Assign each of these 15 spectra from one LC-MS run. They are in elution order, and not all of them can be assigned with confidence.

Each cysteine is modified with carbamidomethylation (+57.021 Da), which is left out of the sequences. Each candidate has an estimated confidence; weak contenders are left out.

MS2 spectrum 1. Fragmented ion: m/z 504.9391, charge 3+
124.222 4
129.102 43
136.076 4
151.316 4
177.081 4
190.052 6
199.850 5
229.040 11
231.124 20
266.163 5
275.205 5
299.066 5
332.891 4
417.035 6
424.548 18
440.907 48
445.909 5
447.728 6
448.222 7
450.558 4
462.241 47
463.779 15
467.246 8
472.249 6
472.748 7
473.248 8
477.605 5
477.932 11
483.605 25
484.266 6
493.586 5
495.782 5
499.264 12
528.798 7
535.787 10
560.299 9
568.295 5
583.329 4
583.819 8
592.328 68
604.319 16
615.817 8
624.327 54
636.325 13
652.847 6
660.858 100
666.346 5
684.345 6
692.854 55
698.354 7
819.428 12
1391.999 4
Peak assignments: y8(2+) (495.78) | y9(2+) +E (560.30) | y10(2+) +Q (624.33) | y11(2+) +H (692.85) | y11(3+) (462.24) | b2 +KH (266.16) | b9(2+) (583.82) | y8-CH4SO(2+) (463.78) | y10-CH4SO(2+) (592.33) | y10-NH3(2+) (615.82) | y11-CH4SO(2+) (660.86) | y11-NH3(2+) (684.35) | precursor-CH4SO(3+) (483.61) | precursor-NH3(3+) (499.26)
Peptide: KHQEIRAM(+15.99)RSQL (confidence 90%)
Error: -2.4 ppm

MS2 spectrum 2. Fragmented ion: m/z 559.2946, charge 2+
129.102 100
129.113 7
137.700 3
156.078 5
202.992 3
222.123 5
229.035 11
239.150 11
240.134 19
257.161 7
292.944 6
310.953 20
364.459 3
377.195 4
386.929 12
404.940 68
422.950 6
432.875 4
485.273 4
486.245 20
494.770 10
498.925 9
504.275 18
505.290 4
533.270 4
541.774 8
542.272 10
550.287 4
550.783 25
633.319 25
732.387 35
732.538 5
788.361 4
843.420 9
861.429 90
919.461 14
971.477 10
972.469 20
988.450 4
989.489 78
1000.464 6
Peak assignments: y4 (504.28) | y5 +E (633.32) | y6 +V (732.39) | y7 +E (861.43) | y8 +Q (989.49) | b2 +KQ (257.16) | b4 +EV (485.27) | y7-H2O (843.42) | y8-H2O (971.48) | y8-NH3 (972.47) | y8-H2O(2+) (486.25) | b2-H2O (239.15) | b2-NH3 (240.13) | precursor-H2O(2+) (550.29) | precursor-NH3(2+) (550.78) | immonium R (129.11)
Peptide: KQEVESLRE (confidence 99%)
Error: -2.6 ppm

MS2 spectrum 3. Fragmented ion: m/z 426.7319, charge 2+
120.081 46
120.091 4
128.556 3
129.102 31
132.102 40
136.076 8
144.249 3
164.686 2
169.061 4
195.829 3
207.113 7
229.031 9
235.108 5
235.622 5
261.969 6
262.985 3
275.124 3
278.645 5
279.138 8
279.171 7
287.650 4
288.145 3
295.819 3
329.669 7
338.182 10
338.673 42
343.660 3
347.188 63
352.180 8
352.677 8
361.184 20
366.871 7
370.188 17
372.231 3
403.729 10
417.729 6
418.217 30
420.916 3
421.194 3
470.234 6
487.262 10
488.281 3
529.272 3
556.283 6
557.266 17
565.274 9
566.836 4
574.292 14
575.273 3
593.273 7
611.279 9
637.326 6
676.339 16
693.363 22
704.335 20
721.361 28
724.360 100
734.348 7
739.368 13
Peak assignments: y1 +L (132.10) | y2 +F (279.17) | y5 +RDS (637.33) | y6 +S (724.36) | b3 +KSR (372.23) | b4 +D (487.26) | b5 +S (574.29) | b5(2+) (287.65) | b6 +F (721.36) | b6(2+) (361.18) | b4-NH3 (470.23) | b4-NH3(2+) (235.62) | b5-H2O (556.28) | b5-NH3 (557.27) | b5-H2O(2+) (278.65) | b5-NH3(2+) (279.14) | b6-NH3 (704.34) | b6-H2O(2+) (352.18) | a6 (693.36) | precursor-H2O(2+) (417.73) | precursor-NH3(2+) (418.22) | internal SF-CO (207.11) | internal SF (235.11) | immonium F (120.08)
Peptide: KSRDSFL (confidence 90%)
Error: -1.0 ppm

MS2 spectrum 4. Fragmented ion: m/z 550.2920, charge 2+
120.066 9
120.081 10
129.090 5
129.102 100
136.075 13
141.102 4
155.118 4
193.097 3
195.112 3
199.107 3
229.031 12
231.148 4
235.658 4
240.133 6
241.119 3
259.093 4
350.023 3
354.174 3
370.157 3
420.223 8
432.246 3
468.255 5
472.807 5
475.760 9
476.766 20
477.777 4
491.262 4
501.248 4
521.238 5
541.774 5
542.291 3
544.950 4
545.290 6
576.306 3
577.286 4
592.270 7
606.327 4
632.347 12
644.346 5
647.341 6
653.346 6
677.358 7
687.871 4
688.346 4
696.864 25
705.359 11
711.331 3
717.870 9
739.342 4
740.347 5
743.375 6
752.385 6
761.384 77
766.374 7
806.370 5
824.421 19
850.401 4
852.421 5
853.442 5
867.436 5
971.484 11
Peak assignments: y1 +T (120.07) | y8 (824.42) | y9 +F (971.48) | b8 (867.44) | b5-H2O (501.25) | precursor-NH3(2+) (541.77) | immonium F (120.08) | immonium Y (136.08)
Peptide: KFAGDKGYLT (confidence 95%)
Error: -1.4 ppm

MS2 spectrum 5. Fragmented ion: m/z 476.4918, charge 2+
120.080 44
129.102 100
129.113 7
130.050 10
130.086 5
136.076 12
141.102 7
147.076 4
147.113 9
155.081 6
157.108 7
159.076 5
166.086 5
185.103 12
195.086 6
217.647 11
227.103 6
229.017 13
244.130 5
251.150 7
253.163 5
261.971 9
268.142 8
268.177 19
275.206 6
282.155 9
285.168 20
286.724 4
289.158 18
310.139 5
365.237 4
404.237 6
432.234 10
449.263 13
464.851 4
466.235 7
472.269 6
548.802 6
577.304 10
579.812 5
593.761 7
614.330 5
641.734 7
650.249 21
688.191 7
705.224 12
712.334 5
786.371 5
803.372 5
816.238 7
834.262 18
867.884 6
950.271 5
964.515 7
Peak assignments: none
Peptide: unidentified

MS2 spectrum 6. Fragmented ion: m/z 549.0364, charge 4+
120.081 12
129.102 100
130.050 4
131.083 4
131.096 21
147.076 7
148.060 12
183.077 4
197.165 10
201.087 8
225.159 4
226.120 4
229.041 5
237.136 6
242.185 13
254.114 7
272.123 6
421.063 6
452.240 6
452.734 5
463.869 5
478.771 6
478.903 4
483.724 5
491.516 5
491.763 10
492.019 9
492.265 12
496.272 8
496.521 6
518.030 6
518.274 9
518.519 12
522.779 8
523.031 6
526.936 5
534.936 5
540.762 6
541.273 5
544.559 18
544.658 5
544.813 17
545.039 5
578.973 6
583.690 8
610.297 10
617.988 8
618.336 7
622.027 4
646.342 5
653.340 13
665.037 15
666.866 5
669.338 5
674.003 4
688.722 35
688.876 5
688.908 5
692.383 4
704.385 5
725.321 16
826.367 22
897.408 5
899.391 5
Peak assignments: y1 +E (148.06) | y7 (826.37) | y8 +A (897.41) | b2(2+) +KK (129.10) | y1-H2O (130.05) | immonium F (120.08)
Peptide: KKPKLPEGRFDAPEDSHLE (confidence 60%); else other (confidence 40%)

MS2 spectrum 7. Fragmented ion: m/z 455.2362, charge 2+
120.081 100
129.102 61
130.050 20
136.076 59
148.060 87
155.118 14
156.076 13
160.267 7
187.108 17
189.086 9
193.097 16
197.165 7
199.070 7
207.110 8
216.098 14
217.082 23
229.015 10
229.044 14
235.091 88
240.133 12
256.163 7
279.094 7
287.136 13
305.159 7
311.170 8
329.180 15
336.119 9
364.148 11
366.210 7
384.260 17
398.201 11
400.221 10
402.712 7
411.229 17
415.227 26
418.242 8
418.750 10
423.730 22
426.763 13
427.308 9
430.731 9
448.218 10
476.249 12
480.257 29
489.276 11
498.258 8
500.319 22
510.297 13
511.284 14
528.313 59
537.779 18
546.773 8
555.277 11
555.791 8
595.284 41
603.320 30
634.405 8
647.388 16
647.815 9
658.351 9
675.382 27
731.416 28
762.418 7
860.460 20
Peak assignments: y1 +E (148.06) | y2 +S (235.09) | b4 (415.23) | b5 +L (528.31) | b6 +F (675.38) | b7 +S (762.42) | y1-H2O (130.05) | y2-H2O (217.08) | y3-H2O (364.15) | b4-NH3 (398.20) | b5-H2O (510.30) | b5-NH3 (511.28) | b6-NH3 (658.35) | a5 (500.32) | a6 (647.39) | internal ASQ (287.14) | internal SQL-H2O (311.17) | internal SQL (329.18) | internal ASQL (400.22) | internal SQLF (476.25) | immonium F (120.08)
Peptide: KASQLFSE (confidence 85%); else other (confidence 15%)
Error: -2.7 ppm
Likely interfering peptide: KALAAAGYDVEKNNSRI (4+, m/z 455.75): b4 (384.26) | y4 (489.28) | y5 (603.32) | y6 (731.42) | y7 (860.46)

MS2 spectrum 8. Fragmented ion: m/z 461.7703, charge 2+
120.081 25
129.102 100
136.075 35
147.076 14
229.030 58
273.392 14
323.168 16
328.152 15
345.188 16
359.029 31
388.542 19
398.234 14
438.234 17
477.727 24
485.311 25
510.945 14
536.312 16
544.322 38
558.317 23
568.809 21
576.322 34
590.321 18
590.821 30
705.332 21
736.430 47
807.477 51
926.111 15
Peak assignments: y5 (438.23) | b5 (485.31) | b8 +PPG (736.43) | b9 +A (807.48)
Peptide: KSVVAPPGAP (confidence 85%); else other (confidence 15%)
Error: -2.5 ppm

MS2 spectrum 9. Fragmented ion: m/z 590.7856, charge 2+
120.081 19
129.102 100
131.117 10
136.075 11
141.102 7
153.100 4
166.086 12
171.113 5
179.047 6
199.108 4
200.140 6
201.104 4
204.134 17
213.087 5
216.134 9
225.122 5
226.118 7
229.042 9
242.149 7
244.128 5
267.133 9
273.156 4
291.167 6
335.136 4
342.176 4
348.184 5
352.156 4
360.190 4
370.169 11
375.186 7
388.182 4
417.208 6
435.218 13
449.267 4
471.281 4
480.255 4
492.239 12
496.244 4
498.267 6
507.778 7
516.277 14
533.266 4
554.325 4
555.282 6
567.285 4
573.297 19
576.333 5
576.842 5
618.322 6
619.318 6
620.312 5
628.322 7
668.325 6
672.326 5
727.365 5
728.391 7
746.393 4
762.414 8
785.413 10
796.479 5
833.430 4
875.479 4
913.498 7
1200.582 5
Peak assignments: none
Peptide: unassigned

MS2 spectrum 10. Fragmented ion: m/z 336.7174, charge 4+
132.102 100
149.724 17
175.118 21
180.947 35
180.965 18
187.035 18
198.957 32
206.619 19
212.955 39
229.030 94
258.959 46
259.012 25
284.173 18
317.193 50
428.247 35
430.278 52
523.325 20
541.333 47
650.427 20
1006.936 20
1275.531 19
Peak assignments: y1 +R (175.12) | y8(2+) (523.33) | b4 (428.25) | b5 +L (541.33)
Peptide: KVAELVRFLLR (confidence 85%); else NVLTLLLFIARA (confidence 10%)
Error: -3.3 ppm

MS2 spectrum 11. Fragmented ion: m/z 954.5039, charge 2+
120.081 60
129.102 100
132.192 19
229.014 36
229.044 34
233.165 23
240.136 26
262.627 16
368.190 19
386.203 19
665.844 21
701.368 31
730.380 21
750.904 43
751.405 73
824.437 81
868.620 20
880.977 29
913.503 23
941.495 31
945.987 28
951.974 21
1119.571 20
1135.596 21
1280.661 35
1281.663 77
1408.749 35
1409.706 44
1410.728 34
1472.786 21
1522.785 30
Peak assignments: none
Peptide: unassigned

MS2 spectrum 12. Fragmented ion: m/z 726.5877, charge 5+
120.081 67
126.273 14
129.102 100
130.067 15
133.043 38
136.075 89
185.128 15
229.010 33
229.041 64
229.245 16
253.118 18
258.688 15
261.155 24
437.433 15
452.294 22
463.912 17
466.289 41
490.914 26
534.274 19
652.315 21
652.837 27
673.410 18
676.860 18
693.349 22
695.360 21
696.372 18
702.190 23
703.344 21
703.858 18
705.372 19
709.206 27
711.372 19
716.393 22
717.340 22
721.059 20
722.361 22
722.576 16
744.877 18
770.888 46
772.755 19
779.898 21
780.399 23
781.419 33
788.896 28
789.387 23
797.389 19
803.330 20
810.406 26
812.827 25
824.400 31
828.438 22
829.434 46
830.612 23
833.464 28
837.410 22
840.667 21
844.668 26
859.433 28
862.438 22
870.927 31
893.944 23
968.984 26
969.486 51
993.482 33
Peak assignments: none
Peptide: unknown

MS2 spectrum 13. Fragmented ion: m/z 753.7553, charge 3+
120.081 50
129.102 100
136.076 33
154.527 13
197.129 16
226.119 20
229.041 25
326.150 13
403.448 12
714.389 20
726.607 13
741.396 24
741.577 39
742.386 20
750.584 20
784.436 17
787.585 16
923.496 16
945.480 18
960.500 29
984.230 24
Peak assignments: none
Peptide: no peptide assigned

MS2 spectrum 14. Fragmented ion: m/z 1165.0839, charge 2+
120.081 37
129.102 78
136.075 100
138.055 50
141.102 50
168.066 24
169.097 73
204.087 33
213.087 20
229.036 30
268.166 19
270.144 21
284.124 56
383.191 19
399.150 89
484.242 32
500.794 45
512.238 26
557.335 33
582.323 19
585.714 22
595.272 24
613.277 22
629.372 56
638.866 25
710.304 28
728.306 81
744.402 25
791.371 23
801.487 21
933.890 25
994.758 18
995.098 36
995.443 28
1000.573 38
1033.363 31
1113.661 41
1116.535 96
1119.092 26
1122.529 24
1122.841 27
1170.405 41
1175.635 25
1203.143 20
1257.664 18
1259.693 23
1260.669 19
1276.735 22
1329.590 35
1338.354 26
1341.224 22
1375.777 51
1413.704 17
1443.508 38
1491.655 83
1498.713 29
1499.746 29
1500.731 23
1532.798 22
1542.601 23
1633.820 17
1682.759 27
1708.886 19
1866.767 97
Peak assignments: none
Peptide: unassigned

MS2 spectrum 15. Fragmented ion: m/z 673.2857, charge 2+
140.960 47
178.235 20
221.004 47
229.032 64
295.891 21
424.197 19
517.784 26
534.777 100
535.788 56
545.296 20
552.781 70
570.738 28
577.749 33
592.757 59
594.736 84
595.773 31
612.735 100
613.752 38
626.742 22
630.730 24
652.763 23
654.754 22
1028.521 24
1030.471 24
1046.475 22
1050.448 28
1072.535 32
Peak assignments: none
Peptide: no peptide assigned

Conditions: The sample analysed here came from Homo sapiens. Sample conditions: material: frontal cortex; clinical group: Alzheimer's disease. Digest: Lys-N. The instrument was Orbitrap Eclipse, and the fragmentation method was HCD.